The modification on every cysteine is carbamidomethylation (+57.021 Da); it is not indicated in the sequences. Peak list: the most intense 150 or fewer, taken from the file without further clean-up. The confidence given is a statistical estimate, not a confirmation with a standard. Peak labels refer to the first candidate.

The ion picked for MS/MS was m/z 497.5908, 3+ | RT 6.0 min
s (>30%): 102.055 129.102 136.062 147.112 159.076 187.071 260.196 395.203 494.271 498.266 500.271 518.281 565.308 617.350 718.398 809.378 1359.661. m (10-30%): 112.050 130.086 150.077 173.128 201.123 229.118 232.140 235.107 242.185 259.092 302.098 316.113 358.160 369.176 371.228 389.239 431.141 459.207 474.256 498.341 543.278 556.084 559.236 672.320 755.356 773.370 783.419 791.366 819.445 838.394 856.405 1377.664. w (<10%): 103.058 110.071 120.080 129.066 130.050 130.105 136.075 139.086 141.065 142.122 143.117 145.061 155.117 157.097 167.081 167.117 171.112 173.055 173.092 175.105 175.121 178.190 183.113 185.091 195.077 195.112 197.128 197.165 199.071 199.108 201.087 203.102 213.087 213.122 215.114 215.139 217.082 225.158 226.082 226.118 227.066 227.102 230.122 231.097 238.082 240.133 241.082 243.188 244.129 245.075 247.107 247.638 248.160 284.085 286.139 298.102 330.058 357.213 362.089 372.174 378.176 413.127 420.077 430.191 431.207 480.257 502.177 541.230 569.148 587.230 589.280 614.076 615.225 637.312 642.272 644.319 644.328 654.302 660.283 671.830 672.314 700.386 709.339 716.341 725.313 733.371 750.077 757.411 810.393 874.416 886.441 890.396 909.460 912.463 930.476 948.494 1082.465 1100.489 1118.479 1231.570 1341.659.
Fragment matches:
Imm-E 102.055
Imm-E M+1 103.058
y1-H2O 129.102
y1-NH3 130.086
y1-H2O M+1 130.105
y1 147.112
b4-NH3(2+) 199.108
b2-NH3 225.158
b2 242.185
b2 M+1 243.188
y2 260.196
internal DGE-H2O 284.085
internal GEE-H2O 298.102
internal DGE 302.098
internal GEE 316.113
b3 357.213
internal VEE 358.160
y3-H2O 371.228
internal EEI 372.174
y3 389.239
internal KDGE 430.191
internal DGEE 431.141
internal TVEE 459.207
y4-H2O 500.271
y4 518.281
b5 543.278
y5 617.350
a6 644.328
b6-H2O 654.302
b6 672.320
y6-H2O 700.386
y6 718.398
b7-H2O 755.356
b7 773.370
y7 819.445
b8-H2O 856.405
b8 874.416
y8-H2O 930.476
y8 948.494
b11 1231.570
y12-H2O 1359.661
y12 1377.664
Best candidate: LKDGEETTVEEIK, almost certain
Mods: none
Molecular formula: C63H107N15O26
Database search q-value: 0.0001
Neutral mass: 1489.751 Da

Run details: Digestion: trypsin. Note that the instrument was Orbitrap Fusion Lumos.